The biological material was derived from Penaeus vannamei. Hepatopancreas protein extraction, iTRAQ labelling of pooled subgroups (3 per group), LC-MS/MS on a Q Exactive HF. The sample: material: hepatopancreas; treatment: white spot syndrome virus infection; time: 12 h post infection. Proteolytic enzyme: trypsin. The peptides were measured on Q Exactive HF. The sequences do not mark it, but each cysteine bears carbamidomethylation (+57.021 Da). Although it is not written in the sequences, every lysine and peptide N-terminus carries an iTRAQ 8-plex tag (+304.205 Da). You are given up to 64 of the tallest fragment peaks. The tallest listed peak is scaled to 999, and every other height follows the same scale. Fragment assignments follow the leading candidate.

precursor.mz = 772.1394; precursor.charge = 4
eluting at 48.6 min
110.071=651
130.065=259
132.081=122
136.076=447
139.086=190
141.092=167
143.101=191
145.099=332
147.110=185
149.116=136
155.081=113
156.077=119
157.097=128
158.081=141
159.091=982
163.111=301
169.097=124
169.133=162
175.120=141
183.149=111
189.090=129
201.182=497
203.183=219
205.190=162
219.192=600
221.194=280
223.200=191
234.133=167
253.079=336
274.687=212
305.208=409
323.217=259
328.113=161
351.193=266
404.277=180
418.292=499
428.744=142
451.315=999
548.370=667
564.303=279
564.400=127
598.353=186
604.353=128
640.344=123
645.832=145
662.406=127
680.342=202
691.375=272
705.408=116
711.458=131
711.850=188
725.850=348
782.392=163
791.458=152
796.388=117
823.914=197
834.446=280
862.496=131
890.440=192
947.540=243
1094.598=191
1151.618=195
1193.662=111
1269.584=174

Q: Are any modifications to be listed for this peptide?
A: No, none.

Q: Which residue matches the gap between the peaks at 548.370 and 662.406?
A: The difference is 114.036, which corresponds to asparagine (N), residue mass 114.043.

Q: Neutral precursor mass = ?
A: Neutral mass = 4 × (m/z − 1.00728) = 3084.528 Da.

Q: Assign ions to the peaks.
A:
110.07,Imm-H
136.08,Imm-Y
159.09,Imm-W
274.69,y2²⁺
404.28,b1
428.74,b5²⁺
451.32,y1
548.37,y2
564.30,b8²⁺
645.83,b9²⁺
662.41,y3
725.85,b10²⁺
782.39,b11²⁺
791.46,y4
823.91,b12-H2O²⁺
862.50,y5
1269.58,b20²⁺

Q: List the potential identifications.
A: VLSHDVGDYCITNMAGWAENPK, very strong